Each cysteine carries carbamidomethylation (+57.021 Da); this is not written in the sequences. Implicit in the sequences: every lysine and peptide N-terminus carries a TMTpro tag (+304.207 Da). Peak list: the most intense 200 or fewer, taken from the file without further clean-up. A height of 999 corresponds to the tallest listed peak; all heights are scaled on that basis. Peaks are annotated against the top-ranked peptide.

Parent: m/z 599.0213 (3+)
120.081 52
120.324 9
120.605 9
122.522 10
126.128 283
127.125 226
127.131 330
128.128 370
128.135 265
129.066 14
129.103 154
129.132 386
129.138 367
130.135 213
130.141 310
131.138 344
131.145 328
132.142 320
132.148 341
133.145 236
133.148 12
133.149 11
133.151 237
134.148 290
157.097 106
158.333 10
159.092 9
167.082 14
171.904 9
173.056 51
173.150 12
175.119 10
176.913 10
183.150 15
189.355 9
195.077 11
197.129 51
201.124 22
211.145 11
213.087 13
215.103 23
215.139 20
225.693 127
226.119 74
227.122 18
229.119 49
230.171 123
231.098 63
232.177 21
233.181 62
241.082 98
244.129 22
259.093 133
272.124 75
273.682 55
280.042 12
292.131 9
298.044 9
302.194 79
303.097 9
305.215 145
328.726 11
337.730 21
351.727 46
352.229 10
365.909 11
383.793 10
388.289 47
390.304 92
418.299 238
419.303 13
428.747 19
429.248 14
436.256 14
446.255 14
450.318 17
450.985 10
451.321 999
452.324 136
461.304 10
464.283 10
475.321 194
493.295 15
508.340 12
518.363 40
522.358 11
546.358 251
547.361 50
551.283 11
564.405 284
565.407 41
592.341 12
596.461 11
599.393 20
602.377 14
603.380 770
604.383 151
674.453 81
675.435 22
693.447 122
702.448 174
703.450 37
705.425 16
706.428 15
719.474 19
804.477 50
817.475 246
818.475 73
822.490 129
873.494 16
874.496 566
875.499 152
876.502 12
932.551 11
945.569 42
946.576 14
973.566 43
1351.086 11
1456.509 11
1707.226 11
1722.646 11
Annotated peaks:
451.321 → y1
564.405 → y2
693.447 → y3
822.490 → y4
418.299 → b1
475.321 → b2
546.358 → b3
603.380 → b4
702.448 → b5
817.475 → b6
874.496 → b7
973.566 → b8
675.435 → y3-H2O
804.477 → y4-H2O
390.304 → a1
518.363 → a3
674.453 → a5
945.569 → a8
129.066 → internal GA
129.103 → internal GV-CO
157.097 → internal GV
173.056 → internal DG
201.124 → internal VE-CO
215.103 → internal VD
229.119 → internal VE
231.098 → internal EE-CO
241.082 → internal EE-H2O
259.093 → internal EE
272.124 → internal GVD
305.215 → cleaved tag
126.128 → reporter
127.125 → reporter
127.131 → reporter
128.128 → reporter
128.135 → reporter
129.132 → reporter
129.138 → reporter
130.135 → reporter
130.141 → reporter
131.138 → reporter
131.145 → reporter
132.142 → reporter
132.148 → reporter
133.145 → reporter
133.148 → reporter
133.149 → reporter
133.151 → reporter
134.148 → reporter
419.303 → b1 isotope
452.324 → y1 isotope
547.361 → b3 isotope
565.407 → y2 isotope
604.383 → b4 isotope
703.450 → b5 isotope
818.475 → b6 isotope
875.499 → b7 isotope
876.502 → b7 2nd isotope
946.576 → a8 isotope
Suggested sequence: LGAGVDGVEEIK [high]
Modified residues: only the fixed ones; Theoretical neutral mass: 1794.0384 Da; Precursor error: +2.0 ppm; Matched intensity: 89%; Protein match: Ribosomal protein S6 kinase (Rps6ka2, A0A8I6AWJ2); Position in protein: 331-342

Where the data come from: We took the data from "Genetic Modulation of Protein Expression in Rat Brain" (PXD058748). The sample derives from Rattus norvegicus. Recorded for this sample: material: whole brain. Proteolysis: trypsin. Acquired on Orbitrap Fusion with HCD.